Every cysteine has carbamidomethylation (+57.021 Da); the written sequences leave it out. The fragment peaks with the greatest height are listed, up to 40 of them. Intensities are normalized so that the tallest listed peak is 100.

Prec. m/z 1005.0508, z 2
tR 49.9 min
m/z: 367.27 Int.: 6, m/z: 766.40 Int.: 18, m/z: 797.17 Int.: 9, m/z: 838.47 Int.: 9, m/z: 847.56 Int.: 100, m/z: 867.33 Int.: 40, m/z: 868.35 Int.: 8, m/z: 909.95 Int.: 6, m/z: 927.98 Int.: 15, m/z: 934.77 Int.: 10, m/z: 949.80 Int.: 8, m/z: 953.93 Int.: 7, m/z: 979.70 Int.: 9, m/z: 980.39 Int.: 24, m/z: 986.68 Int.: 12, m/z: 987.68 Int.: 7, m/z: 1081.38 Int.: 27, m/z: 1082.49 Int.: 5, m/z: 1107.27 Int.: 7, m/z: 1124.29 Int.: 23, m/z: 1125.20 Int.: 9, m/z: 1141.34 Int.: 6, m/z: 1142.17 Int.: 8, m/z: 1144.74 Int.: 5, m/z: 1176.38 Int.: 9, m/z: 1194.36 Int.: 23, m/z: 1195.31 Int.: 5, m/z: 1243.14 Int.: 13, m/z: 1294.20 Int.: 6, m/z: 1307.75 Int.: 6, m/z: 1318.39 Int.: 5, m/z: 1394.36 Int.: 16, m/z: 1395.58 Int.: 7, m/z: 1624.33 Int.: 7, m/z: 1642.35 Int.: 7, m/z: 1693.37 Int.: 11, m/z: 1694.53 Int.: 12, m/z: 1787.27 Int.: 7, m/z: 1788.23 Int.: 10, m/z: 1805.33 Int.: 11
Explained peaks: {"y3 +YGK": 367.27, "y7": 766.40, "y8 +T": 867.33, "y9 +I": 980.39, "y10 +T": 1081.38, "y11 +L": 1194.36, "y12 +I": 1307.75, "y16^2": 847.56, "b11": 1141.34, "y16-H2O^2": 838.47, "b8-NH3": 797.17, "y8 isotope": 868.35, "y10 isotope": 1082.49, "y11 isotope": 1195.31}
Best candidate: NSIPTTSILTITSNVVYGK at M+1
Posterior probability: 0.80
Alternative assignments: N(+0.98)SIPTTSILTITSNVVYGK 0.10
The 1 Da shift has two readings: isotope or deamidation.
Protein's organism: Trichococcus patagoniensis

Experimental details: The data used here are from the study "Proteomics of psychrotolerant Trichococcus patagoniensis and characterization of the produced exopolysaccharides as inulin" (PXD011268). The sample analysed here came from Trichococcus patagoniensis. The sample: strain: DSM 18806T; material: cells; treatment: growth at 30 °C; extract: French press lysate, in-gel tryptic digest; fraction: gel slice a. Digestion was done with trypsin. How were the spectra acquired? On LTQ Orbitrap, using CID. The fragment scans are low resolution (about ±0.5 m/z).